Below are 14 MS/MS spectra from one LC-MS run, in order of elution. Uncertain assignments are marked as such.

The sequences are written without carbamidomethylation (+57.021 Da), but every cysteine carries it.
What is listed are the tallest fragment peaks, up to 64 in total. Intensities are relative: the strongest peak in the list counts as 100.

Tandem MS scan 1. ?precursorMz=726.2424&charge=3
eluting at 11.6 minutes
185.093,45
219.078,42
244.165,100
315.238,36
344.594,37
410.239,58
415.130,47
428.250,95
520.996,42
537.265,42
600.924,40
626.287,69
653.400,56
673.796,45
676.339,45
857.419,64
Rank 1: AM(ox)GDEDS(ph)GDS(ph)DTS(ph)PKPSPK
Assignment confidence: 20%
Could also be: AM(ox)GDEDSGDS(ph)DT(ph)S(ph)PKPSPK 10%; AM(ox)GDEDS(ph)GDSDT(ph)S(ph)PKPSPK 10%
Too few site-determining ions to place the modification firmly.
Fragment ions under the best match: 185.09 is internal-PS, 219.08 is b2, 244.17 is y2, 410.24 is y4-18, 428.25 is y4, 653.40 is y6

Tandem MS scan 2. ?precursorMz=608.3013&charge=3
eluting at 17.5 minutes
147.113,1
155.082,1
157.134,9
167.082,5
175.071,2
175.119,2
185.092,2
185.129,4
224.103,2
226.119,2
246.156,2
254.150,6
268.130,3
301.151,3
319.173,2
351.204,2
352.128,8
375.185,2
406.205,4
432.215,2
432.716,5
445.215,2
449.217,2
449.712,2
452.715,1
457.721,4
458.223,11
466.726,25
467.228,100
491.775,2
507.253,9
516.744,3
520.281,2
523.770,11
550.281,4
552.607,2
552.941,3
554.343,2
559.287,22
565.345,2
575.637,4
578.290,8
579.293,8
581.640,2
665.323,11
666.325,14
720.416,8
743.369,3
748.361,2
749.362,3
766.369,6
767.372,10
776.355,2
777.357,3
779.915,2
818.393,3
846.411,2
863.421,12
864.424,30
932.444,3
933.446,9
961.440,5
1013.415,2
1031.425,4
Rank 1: none found

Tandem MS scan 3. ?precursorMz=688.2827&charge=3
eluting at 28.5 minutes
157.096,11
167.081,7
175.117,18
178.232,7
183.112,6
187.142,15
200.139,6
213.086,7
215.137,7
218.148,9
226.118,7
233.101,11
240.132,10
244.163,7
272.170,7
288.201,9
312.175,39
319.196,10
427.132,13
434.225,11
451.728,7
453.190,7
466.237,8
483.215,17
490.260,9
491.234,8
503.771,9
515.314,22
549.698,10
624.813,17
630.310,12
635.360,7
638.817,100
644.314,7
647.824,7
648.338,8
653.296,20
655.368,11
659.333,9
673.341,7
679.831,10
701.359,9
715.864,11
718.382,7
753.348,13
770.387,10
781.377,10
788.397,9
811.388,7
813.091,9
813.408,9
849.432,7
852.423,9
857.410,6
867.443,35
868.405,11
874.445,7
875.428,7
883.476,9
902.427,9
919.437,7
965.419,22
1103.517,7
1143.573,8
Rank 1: KSHSS(ph)PS(ph)LNPDAS(ph)PVTAK
Assignment confidence: 25%
Could also be: KSHS(ph)S(ph)PSLNPDAS(ph)PVTAK 20%; KS(ph)HSS(ph)PSLNPDAS(ph)PVTAK 20%; KSHS(ph)SPS(ph)LNPDAS(ph)PVTAK 5%
Too few site-determining ions to place the modification firmly.
Fragment ions under the best match: 200.14 is y2-18, 218.15 is y2, 319.20 is y3, 427.13 is b7-18(2+), 434.23 is y9-98(2+), 483.22 is y9(2+), 515.31 is y5, 549.70 is b9(2+), 655.37 is y7-98, 753.35 is y7, 867.44 is y9-98, 965.42 is y9

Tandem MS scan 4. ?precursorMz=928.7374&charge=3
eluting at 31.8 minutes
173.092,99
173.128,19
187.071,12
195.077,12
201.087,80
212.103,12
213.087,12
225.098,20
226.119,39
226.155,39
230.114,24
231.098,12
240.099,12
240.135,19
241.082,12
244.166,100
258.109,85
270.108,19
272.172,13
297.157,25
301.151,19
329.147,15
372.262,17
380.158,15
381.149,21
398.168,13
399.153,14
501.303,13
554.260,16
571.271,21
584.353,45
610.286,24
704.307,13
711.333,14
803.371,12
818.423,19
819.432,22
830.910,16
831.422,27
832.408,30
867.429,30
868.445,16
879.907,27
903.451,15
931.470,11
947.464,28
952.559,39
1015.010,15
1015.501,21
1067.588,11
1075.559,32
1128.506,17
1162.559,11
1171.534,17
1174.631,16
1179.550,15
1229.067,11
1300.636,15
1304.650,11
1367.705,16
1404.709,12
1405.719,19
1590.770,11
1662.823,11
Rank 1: TQN(deam)SCMEES(ph)PTAGDKDGPTLPSKPR
Assignment confidence: 60%
Could also be: TQNSCMEES(ph)PTAGDKDGPTLPSKPR at M+1 20%; TQNS(ph)CMEESPTAGDKDGPTLPSKPR at M+1 5%; TQNSCMEESPT(ph)AGDKDGPTLPSKPR at M+1 5%
Protein: Isoform 2 of Sodium/potassium/calcium exchanger 2 (Slc24a2, Q8BUN9-2)
Protein positions: 366-390
Fragment ions under the best match: 212.10 is b2-18, 213.09 is b2-17, 230.11 is b2, 272.17 is y2, 584.35 is y5, 952.56 is y9, 1067.59 is y10, 1171.53 is y22-98(2+), 1229.07 is y23-98(2+)

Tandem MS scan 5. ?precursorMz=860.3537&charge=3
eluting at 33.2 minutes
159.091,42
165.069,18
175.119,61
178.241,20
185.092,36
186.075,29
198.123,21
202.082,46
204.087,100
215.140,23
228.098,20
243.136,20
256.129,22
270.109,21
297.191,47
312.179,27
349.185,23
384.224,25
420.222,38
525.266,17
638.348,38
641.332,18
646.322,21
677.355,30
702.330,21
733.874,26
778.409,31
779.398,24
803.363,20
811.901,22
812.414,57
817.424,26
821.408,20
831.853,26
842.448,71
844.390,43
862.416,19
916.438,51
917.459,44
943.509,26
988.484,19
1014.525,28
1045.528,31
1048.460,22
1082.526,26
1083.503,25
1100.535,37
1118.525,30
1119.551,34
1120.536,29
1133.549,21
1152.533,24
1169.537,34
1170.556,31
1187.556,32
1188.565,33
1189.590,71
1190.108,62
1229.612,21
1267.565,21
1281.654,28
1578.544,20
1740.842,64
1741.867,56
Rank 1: SNS(ph)TET(ph)LSPAKS(ph)PSSSTGSIASSR
Assignment confidence: 5%
Could also be: SNS(ph)TET(ph)LSPAKSPSSS(ph)TGSIASSR 5%; SNST(ph)ET(ph)LSPAKS(ph)PSSSTGSIASSR 5%; SNS(ph)TET(ph)LS(ph)PAKSPSSSTGSIASSR 5%
Too few site-determining ions to place the modification firmly.
Fragment ions under the best match: 175.12 is y1, 202.08 is b2, 349.19 is y3, 420.22 is y4, 677.36 is y7, 778.41 is y8

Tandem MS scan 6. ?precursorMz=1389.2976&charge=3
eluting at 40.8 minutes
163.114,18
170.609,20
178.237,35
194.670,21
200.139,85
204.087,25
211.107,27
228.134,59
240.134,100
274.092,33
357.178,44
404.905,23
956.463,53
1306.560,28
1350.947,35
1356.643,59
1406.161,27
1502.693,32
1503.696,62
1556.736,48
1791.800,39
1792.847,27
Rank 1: NIEKPTGTDPAGRDS(ph)PIQSCQDLTPVSHSQSETQMGSK at M+2
Assignment confidence: 25%
Could also be: NIEKPTGTDPAGRDSPIQSCQDLT(ph)PVSHSQSETQMGSK at M+2 20%; NIEKPTGTDPAGRDSPIQS(ph)CQDLTPVSHSQSETQMGSK at M+2 5%
Too few site-determining ions to place the modification firmly.
Fragment ions under the best match: 200.14 is a2, 211.11 is b2-17, 228.13 is b2, 357.18 is b3, 956.46 is b9, 1306.56 is y12, 1502.69 is y14, 1503.70 is y14 iso1, 1791.80 is y33(2+)

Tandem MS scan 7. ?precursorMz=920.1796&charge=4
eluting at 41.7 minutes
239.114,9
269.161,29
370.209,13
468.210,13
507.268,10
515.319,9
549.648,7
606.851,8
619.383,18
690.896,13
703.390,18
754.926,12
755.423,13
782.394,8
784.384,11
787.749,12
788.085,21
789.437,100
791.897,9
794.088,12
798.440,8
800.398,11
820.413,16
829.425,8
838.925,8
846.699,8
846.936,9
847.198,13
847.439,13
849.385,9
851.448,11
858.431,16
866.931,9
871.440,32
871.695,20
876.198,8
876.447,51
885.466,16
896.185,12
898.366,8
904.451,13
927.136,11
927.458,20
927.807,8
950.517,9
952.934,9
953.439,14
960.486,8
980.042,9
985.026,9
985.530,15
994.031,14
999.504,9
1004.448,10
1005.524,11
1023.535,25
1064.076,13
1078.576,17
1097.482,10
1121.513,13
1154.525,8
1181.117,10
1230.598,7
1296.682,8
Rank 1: AQGIRPRPPPAAPAQS(ph)PPQSPAHS(ph)PPGS(ph)PVHTHI
Assignment confidence: 75%
Could also be: AQGIRPRPPPAAPAQS(ph)PPQS(ph)PAHSPPGS(ph)PVHTHI 10%
Too few site-determining ions to place the modification firmly.
Protein: Copine-5 (Cpne5, Q8JZW4)
Protein positions: 560-593
Fragment ions under the best match: 239.11 is b3-18, 269.16 is y2, 370.21 is b4, 507.27 is y4, 606.85 is b12(2+), 690.90 is b14(2+), 703.39 is y6, 754.93 is b15(2+), 755.42 is b15(2+) iso1, 789.44 is b16-98(2+), 829.43 is y8-98, 950.52 is b19-98(2+), 952.93 is y18-98(2+), 953.44 is y18-98(2+) iso1, 994.03 is b20-98(2+), 999.50 is b19(2+), 1023.54 is y10-98, 1121.51 is y10

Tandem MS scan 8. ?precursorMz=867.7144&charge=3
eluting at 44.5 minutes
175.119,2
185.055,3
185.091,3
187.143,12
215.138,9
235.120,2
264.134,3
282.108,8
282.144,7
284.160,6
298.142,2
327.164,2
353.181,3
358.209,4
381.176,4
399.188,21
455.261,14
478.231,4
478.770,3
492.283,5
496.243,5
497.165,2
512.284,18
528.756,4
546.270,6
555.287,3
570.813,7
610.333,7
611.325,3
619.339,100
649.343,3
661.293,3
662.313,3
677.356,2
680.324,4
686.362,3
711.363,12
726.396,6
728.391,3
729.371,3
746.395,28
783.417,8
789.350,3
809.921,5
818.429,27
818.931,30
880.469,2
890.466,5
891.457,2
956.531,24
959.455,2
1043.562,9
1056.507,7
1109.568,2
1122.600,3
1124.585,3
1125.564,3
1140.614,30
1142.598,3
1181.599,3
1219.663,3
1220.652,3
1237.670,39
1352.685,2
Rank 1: LQSTEFSPSGSEAGS(ph)PGLQN(deam)GEGQR
Assignment confidence: 30%
Fragment ions: 175.12 is y1, 528.76 is y10(2+), 661.29 is y6, 789.35 is y7, 959.46 is y9, 1056.51 is y10

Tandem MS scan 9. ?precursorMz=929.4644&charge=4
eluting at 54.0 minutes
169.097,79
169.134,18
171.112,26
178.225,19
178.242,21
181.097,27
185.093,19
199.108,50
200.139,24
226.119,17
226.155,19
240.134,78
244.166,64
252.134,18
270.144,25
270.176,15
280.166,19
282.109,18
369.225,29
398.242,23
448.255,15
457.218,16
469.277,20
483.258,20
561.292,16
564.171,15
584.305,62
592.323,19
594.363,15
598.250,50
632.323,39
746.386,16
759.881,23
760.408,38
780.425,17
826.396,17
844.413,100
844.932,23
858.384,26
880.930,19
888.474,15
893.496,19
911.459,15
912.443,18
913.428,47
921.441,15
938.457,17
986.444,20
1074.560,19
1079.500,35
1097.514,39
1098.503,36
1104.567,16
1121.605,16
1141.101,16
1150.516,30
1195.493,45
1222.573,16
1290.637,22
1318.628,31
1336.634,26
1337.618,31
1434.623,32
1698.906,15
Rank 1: TPAKADPVLLNNHSNLKPAPTVPAAPSS(ph)PDATSEPK at M+2
Assignment confidence: 80%
Could also be: TPAKADPVLLN(deam)NHSNLKPAPTVPAAPS(ph)SPDATSEPK at M+1 5%
Protein: Cell cycle exit and neuronal differentiation protein 1 (Cend1, Q9JKC6)
Protein positions: 63-98
Fragment ions under the best match: 169.10 is internal-PA, 171.11 is a2, 181.10 is b2-18, 185.09 is internal-PS, 199.11 is b2, 200.14 is internal-AK, 226.16 is y2-18, 240.13 is internal-PAA, 244.17 is y2, 252.13 is b3-18, 270.14 is b3, 398.24 is b4, 457.22 is y9-98(2+), 469.28 is b5, 483.26 is internal-PAKAD, 561.29 is y5, 564.17 is internal-PSS(ph)PD, 584.31 is b6, 598.25 is y11(2+), 632.32 is y6, 760.41 is b22(3+), 780.43 is b8, 826.40 is y8-18, 844.41 is y8, 893.50 is b9, 913.43 is y9-98, 1097.51 is y11-98, 1195.49 is y11, 1336.63 is y14-98, 1434.62 is y14

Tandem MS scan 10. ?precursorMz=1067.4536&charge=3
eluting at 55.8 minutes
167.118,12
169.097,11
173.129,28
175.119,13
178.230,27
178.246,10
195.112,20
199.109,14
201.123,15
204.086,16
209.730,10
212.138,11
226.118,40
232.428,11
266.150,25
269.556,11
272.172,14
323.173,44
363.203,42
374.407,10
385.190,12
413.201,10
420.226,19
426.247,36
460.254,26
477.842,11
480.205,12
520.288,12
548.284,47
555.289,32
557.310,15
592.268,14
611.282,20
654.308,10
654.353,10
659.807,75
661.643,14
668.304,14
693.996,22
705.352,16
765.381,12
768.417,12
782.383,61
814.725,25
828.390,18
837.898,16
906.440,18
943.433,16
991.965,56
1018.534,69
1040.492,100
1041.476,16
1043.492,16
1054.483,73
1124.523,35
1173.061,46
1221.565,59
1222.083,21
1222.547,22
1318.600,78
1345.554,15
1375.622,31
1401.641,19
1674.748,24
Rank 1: SLTEM(ox)SSDFGHSS(ph)PPPQPPSMNSLSSENR at M+1
Assignment confidence: 45%
Could also be: SLTEM(ox)S(ph)SDFGHSSPPPQPPSMNSLSSENR at M+1 10%; SLTEM(ox)SSDFGHS(ph)SPPPQPPSMNSLSSENR at M+1 10%; SLTEM(ox)SS(ph)DFGHSSPPPQPPSMNSLSSENR at M+1 10%
Too few site-determining ions to place the modification firmly.
Fragment ions under the best match: 173.13 is a2, 175.12 is y1, 201.12 is b2, 323.17 is internal-PPQ, 413.20 is b4-18, 420.23 is internal-PPPQ, 592.27 is y5, 611.28 is y11(2+), 659.81 is y12(2+), 705.35 is y6, 906.44 is y8, 1221.57 is y11, 1318.60 is y12

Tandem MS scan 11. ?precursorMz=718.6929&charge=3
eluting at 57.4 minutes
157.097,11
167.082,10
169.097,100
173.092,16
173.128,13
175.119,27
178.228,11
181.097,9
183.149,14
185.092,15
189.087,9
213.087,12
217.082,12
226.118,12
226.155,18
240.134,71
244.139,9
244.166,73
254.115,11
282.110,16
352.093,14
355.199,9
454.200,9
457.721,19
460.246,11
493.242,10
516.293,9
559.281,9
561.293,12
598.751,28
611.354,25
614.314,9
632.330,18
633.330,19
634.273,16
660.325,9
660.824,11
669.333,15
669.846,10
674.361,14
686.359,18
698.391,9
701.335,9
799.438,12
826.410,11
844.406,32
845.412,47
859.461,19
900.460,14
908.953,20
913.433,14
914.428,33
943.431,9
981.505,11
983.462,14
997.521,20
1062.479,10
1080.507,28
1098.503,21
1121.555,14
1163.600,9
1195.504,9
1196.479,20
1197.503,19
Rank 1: TAFPSKLETT(ph)PTTSPLPER at M+1
Assignment confidence: 45%
Could also be: TAFPSKLET(ph)TPTTSPLPER at M+1 15%; TAFPS(ph)KLETTPTTSPLPER at M+1 10%
Too few site-determining ions to place the modification firmly.
Fragment ions under the best match: 173.09 is b2, 175.12 is y1, 611.35 is y5, 632.33 is b6, 633.33 is b6 iso1, 698.39 is y6, 799.44 is y7, 908.95 is y16-17(2+), 997.52 is y9

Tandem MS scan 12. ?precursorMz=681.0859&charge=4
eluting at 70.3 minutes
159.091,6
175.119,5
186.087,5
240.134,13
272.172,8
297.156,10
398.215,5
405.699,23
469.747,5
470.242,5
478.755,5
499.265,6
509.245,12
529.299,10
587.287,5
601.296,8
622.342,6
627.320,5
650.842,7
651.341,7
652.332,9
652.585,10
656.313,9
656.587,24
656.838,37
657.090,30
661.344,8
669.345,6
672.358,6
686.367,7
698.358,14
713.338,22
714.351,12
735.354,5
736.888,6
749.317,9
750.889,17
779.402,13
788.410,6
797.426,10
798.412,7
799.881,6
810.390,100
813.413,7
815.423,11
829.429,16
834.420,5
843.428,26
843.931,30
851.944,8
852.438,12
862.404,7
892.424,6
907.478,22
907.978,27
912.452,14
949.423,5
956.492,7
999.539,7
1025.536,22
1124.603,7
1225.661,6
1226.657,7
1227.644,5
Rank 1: WRS(ph)LGSLSQGSANATVLDVAQTGGHK at M+1
Assignment confidence: 50%
Could also be: WRSLGS(ph)LSQGSANATVLDVAQTGGHK at M+1 30%; WRSLGSLS(ph)QGSANATVLDVAQTGGHK at M+1 5%
Too few site-determining ions to place the modification firmly.
Protein: Rap guanine nucleotide exchange factor 2 (Rapgef2, Q8CHG7)
Protein positions: 928-953
Fragment ions under the best match: 159.09 is imm. W, 398.22 is y4, 499.27 is y5, 627.32 is y6, 669.35 is b6-98, 698.36 is y7, 749.32 is b6-18, 797.43 is y8, 813.41 is y17(2+), 862.40 is b7-18, 912.45 is y9, 949.42 is b8-18, 1025.54 is y10, 1124.60 is y11, 1225.66 is y12, 1226.66 is y12 iso1

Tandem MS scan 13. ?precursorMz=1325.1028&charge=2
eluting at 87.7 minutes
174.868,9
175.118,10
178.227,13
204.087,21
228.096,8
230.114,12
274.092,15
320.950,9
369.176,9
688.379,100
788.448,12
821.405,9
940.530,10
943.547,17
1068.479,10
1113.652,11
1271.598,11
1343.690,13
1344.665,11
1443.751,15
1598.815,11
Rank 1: ISDSDIS(ph)DYEVDDGIGVVPPVGYR at M+2
Assignment confidence: 15%
Could also be: ISDS(ph)DISDYEVDDGIGVVPPVGYR at M+2 15%; IS(ph)DSDISDYEVDDGIGVVPPVGYR at M+2 15%; ISDSDISDY(ph)EVDDGIGVVPPVGYR at M+2 15%
Too few site-determining ions to place the modification firmly.
Fragment ions under the best match: 175.12 is y1, 688.38 is y6, 943.55 is y9, 1113.65 is y11, 1343.69 is y13

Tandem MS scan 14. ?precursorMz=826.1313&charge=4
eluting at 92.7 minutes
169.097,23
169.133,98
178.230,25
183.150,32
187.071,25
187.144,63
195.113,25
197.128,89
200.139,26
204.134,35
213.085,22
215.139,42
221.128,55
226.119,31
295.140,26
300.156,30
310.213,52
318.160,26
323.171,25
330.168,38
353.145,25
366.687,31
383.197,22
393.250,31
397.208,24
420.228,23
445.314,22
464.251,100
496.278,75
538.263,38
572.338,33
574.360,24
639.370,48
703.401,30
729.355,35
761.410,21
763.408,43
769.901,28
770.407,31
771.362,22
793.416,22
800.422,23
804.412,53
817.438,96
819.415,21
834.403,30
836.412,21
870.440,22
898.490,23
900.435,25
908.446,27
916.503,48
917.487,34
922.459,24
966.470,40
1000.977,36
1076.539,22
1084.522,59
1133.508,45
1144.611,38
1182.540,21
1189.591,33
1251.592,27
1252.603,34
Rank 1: ADLPVITIDPAS(ph)PQS(ph)PES(ph)VDLVNEELKGK
Assignment confidence: 80%
Fragment ions: 187.07 is b2, 204.13 is y2, 300.16 is b3, 310.21 is internal-LPV, 330.17 is internal-TID, 397.21 is b4, 445.31 is y4, 496.28 is b5, 574.36 is y5, 639.37 is internal-PVITID, 703.40 is y6, 769.90 is y14-98(2+), 770.41 is y14-98(2+) iso1, 800.42 is y7-17, 817.44 is y7, 898.49 is y8-18, 916.50 is y8, 1133.51 is y20-98(2+), 1144.61 is y10

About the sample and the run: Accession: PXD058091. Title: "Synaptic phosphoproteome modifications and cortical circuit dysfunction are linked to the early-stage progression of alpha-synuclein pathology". Taxonomy: Mus musculus. Sample conditions: strain: C57; material: sensorimotor cortex homogenate; treatment: monomeric alpha-synuclein (control); time: 3 months post-injection; extract: phosphopeptide enrichment (PolyMAC). The digesting enzyme was trypsin. These are HCD spectra acquired on Orbitrap Fusion Lumos.